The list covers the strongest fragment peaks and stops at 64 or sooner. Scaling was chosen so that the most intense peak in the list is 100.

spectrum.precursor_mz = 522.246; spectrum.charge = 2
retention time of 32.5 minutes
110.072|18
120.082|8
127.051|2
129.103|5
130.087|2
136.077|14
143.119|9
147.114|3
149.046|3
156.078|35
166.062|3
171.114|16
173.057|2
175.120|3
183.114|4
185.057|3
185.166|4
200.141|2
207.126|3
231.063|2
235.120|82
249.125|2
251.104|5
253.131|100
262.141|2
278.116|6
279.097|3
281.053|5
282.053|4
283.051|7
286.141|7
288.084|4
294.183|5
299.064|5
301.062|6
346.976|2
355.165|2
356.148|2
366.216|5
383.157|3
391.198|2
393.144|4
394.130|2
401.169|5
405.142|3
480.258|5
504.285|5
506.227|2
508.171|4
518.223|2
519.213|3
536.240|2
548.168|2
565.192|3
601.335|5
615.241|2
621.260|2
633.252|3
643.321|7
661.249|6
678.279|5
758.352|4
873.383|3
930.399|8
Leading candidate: LGDDYNIPH
Reliability: firm, 99%
Alternative assignments: -
Molecular formula: C46H66N12O16 | Calculated mass: 1042.4720 Da | Matched intensity: 75% | Protein's organism: Homo sapiens
Assignments: 156.078 (y1) | 253.131 (y2) | 366.216 (y3) | 480.258 (y4) | 643.321 (y5) | 758.352 (y6) | 873.383 (y7) | 930.399 (y8) | 171.114 (b2) | 286.141 (b3) | 401.169 (b4) | 678.279 (b6) | 235.120 (y2-H2O) | 383.157 (b4-H2O) | 661.249 (b6-NH3) | 143.119 (a2) | 173.057 (internal GD) | 231.063 (internal DD) | 251.104 (internal DY-CO) | 278.116 (internal YN) | 279.097 (internal DY) | 288.084 (internal GDD) | 391.198 (internal YNI) | 393.144 (internal DYN) | 506.227 (internal DYNI) | 508.171 (internal DDYN) | 110.072 (Imm-H) | 136.077 (Imm-Y)

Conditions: The sample material stems from Homo sapiens. Fragmented by HCD.